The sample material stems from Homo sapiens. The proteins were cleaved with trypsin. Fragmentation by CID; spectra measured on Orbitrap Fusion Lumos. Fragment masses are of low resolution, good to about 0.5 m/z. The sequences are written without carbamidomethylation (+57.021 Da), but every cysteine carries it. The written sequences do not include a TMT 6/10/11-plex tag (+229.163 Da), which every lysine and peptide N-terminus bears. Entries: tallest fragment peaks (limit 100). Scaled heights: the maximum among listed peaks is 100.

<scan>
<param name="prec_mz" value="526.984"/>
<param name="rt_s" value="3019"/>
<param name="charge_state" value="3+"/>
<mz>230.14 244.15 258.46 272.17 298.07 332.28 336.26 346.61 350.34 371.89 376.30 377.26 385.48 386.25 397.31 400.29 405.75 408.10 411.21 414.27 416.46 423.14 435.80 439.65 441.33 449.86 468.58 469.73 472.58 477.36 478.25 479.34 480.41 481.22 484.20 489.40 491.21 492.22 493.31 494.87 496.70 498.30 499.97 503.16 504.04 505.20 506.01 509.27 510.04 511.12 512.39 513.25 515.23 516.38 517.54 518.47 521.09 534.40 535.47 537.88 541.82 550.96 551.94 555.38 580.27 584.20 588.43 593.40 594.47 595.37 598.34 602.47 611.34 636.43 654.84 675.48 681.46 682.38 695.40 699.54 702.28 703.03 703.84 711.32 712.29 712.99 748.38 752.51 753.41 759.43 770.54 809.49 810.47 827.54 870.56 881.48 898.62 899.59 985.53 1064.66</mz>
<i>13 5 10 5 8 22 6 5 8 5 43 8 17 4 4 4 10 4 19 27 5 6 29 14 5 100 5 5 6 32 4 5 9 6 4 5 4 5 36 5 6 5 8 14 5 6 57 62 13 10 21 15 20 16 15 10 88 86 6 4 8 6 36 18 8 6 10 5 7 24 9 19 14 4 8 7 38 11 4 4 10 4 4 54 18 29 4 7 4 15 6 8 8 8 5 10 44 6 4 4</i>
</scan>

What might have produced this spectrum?
RELAAGAFGTK
How sure: very high
Alternative assignments: -

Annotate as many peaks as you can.
449.86 b_7²⁺; 521.09 precursor-H2O³⁺; 534.40 y_3; 898.62 b_7; 376.30 y_1; 681.46 y_4; 551.94 b_9²⁺; 477.36 y_2; 414.27 b_6²⁺; 602.47 b_10²⁺; 611.34 b_3-NH3; 682.38 y_4 iso1; 588.43 y_10-H2O²⁺; 258.46 b_2²⁺; 350.34 b_4²⁺; 810.47 b_6-NH3; 827.54 b_6; 377.26 y_1 iso1; 770.54 b_5; 535.47 y_3 iso1; 899.59 b_7 iso1; 498.30 b_2-NH3; 699.54 b_4; 1064.66 y_9; 478.25 y_2 iso1

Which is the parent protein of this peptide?
Helicase-like transcription factor (HLTF, Q14527), residues 978 to 988.

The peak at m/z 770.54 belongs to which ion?
m/z 770.54 is labelled b_5, which refers to the first 5 residues (RELAA), charge 1+.

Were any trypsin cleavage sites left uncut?
Missed sites: 1, after R1.